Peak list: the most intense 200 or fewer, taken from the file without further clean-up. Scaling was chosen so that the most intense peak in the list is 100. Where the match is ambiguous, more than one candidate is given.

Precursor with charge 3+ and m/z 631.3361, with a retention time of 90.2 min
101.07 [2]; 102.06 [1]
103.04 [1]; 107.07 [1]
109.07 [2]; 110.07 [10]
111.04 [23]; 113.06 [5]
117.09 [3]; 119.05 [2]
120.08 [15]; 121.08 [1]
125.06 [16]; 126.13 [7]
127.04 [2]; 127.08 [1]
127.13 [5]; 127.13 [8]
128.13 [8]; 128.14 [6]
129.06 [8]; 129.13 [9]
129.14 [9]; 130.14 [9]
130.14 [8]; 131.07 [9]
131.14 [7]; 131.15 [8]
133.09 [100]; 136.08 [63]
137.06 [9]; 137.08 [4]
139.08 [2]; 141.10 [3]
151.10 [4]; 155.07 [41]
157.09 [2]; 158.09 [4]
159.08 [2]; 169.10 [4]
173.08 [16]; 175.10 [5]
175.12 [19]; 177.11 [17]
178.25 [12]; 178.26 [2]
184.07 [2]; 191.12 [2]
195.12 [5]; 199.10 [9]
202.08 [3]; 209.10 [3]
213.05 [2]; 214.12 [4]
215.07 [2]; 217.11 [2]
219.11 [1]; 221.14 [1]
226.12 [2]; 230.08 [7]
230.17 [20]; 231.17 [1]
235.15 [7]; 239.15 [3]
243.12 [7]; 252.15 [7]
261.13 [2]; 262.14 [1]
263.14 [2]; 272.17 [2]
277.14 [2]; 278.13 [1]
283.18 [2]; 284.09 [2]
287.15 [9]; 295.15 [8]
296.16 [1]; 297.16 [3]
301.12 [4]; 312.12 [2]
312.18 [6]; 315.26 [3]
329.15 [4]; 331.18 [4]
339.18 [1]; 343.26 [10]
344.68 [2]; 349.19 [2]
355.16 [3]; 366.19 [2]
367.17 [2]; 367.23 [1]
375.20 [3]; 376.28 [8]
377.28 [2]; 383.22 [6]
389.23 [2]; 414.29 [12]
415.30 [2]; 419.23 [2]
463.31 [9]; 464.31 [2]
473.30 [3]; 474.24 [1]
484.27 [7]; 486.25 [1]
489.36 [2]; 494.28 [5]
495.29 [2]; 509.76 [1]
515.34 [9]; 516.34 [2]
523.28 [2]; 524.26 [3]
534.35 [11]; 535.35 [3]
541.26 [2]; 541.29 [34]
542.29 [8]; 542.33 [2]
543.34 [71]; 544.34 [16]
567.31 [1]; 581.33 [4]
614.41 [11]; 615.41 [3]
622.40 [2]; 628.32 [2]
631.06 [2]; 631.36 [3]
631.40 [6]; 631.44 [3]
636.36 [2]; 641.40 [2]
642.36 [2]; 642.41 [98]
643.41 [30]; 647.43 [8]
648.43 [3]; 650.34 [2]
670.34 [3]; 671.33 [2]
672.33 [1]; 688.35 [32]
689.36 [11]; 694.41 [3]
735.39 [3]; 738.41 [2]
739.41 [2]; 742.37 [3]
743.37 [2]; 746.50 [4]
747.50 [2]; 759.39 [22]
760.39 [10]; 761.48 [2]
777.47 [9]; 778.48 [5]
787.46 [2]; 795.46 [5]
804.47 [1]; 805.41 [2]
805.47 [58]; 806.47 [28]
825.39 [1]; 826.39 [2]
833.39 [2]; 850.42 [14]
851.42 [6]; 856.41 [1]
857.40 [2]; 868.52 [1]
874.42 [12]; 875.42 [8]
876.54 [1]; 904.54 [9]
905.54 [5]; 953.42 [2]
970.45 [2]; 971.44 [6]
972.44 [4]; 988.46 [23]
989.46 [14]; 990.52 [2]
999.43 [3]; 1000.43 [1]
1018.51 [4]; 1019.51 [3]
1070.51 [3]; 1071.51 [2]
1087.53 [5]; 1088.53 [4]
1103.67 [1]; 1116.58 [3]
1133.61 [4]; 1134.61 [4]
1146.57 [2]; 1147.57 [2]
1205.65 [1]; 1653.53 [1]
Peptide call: [TMT6plex]-LAEVYVNDAFGTAHR (confidence 0.99)
Modified residues: a TMT 6/10/11-plex tag on the N-terminus
Formula: C82[13C]4H131N22[15N]O25
Monoisotopic mass: 1890.9791 Da
Precursor mass error: +3.9 ppm
Matched intensity: 62%
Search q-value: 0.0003
Taxon: Desulfitobacterium hafniense
Precursor neutral mass: 1890.986 Da
Matched peaks:
102.06: imm(E)
110.07: imm(H)
120.08: imm(F)
121.08: imm(F) M+1
126.13: reporter ion
127.13: reporter ion
127.13: reporter ion
128.13: reporter ion
128.14: reporter ion
129.13: reporter ion
129.14: reporter ion
130.14: reporter ion
130.14: reporter ion
131.14: reporter ion
131.15: reporter ion
136.08: imm(Y)
137.08: imm(Y) M+1
158.09: y1-17
159.08: internal GT
175.12: y1
191.12: internal AF-28
202.08: internal ND-28
209.10: internal AH
214.12: internal VN
219.11: internal AF
230.08: internal ND
230.17: intact tag
231.17: intact tag M+1
235.15: internal VY-28
262.14: y5-18(2+)
263.14: internal VY
295.15: y2-17
296.16: y2-17 M+1
301.12: internal NDA
312.18: y2
315.26: a1
329.15: internal VND
343.26: b1
344.68: y6(2+)
366.19: y3-17
367.17: internal GTAH
383.22: y3
414.29: b2
415.30: b2 M+1
484.27: y4
515.34: a3
516.34: a3 M+1
523.28: y5-18
524.26: y5-17
541.29: y5
542.29: y5 M+1
543.34: b3
544.34: b3 M+1
614.41: a4
615.41: a4 M+1
642.41: b4
643.41: b4 M+1
670.34: y6-18
671.33: y6-17
672.33: y6-17 M+1
688.35: y6
689.36: y6 M+1
742.37: y7-17
743.37: y7-17 M+1
759.39: y7
760.39: y7 M+1
777.47: a5
778.48: a5 M+1
787.46: b5-18
805.47: b5
806.47: b5 M+1
856.41: y8-18
857.40: y8-17
874.42: y8
875.42: y8 M+1
876.54: a6
904.54: b6
905.54: b6 M+1
970.45: y9-18
971.44: y9-17
972.44: y9-17 M+1
988.46: y9
989.46: y9 M+1
1070.51: y10-17
1071.51: y10-17 M+1
1087.53: y10
1088.53: y10 M+1
1116.58: b8-17
1133.61: b8
1134.61: b8 M+1

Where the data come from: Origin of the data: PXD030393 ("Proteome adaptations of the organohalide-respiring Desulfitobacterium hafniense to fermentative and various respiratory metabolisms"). In terms of species, the sample is from Desulfitobacterium hafniense DCB-2. The sample: strain: DCB-2; material: cells; extract: OFF-Gel peptide fraction; fraction: 03. The sample was digested using trypsin. Fragmentation: HCD; instrument: Orbitrap Fusion Lumos.